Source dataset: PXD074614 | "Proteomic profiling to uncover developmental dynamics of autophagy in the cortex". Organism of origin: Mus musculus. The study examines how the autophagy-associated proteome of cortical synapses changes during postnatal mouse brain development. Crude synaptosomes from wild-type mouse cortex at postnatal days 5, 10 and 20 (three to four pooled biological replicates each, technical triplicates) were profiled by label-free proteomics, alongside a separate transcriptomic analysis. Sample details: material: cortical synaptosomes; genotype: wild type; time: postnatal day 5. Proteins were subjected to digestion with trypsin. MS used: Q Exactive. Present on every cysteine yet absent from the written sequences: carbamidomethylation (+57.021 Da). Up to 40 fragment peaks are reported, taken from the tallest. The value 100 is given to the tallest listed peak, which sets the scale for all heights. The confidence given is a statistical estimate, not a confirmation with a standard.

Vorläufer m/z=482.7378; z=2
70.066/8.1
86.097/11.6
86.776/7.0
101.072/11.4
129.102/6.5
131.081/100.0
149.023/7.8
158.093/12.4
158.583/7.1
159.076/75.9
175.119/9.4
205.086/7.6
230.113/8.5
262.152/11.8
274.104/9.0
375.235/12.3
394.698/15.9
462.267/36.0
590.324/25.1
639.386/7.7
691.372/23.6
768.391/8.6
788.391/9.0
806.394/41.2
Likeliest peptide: SADTQSISR
Assignment confidence: 99%
Share of listed intensity explained: 87%
Cleavages seen: 7 of 8
Protein match: Glycerol-3-phosphate dehydrogenase, mitochondrial (Gpd2, Q64521)
Location: 410-418
Annotation:
86.097: immonium L/I
101.072: immonium Q
131.081: a2
158.093: y1-NH3
159.076: b2
175.119: y1
230.113: TQ internal
262.152: y2
274.104: b3
375.235: y3
394.698: y7-H2O^2+
462.267: y4
590.324: y5
691.372: y6
788.391: y7-H2O
806.394: y7